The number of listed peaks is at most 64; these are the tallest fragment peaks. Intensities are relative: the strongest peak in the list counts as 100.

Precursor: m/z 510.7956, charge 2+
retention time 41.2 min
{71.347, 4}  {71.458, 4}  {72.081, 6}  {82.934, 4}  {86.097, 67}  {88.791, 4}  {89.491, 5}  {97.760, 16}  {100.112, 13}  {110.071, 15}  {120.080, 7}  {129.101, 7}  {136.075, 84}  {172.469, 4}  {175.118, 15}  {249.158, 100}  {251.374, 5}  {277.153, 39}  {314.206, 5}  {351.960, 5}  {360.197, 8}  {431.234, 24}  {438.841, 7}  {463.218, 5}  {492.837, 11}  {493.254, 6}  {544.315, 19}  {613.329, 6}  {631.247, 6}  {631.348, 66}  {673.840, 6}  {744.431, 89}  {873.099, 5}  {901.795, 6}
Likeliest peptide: YLLSLAGQR (confidence 0.99)
Molecular formula: C46H77N13O13; Matched intensity: 77%; Bond coverage: 6 of 8; Protein: Telomerase protein component 1 (TEP1, Q99973); Residues: 768-776; Taxon: Homo sapiens; Residues the ladder does not order: Y1-L2, G7-Q8
Explained peaks:
y1	175.12
y3	360.20
y4	431.23
y5	544.32
y6	631.35
y7	744.43
b2	277.15
a2	249.16
internal-LLS	314.21
Imm-L/I	86.10
Imm-Y	136.08

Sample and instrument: Sample: Homo sapiens. Sample conditions: material: primary CD4 T cells; extract: anti-PKCθ immunoprecipitation. The sample was digested using trypsin.